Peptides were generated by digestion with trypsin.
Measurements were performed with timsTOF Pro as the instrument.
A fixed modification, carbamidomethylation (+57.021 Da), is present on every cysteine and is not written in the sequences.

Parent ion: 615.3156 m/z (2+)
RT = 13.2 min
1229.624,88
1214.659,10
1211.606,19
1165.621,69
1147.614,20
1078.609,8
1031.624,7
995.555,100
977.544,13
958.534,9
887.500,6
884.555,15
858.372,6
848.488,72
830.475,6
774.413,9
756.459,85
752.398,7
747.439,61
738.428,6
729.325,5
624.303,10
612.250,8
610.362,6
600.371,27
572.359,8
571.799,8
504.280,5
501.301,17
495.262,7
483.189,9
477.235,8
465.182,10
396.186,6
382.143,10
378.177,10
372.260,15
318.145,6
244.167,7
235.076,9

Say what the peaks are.
995.56 [y8], 1229.62 [prec], 848.49 [y7], 747.44 [y6], 600.37 [y5], 501.30 [y4], 372.26 [y3], 977.54 [y8-H2O], 465.18 [b4-H2O], 382.14 [b3], 483.19 [b4], 235.08 [b2], 571.80 [y9²⁺], 477.24 [int. TFVE], 612.25 [b5-H2O], 244.17 [y2], 495.26 [int. FTFV], 830.48 [y7-H2O], 318.15 [b3-CH4SO], 858.37 [b7], 504.28 [int. FVEK], 729.33 [b6]

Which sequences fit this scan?
1. SM(+15.99)FTFVEKPK, secure, 99%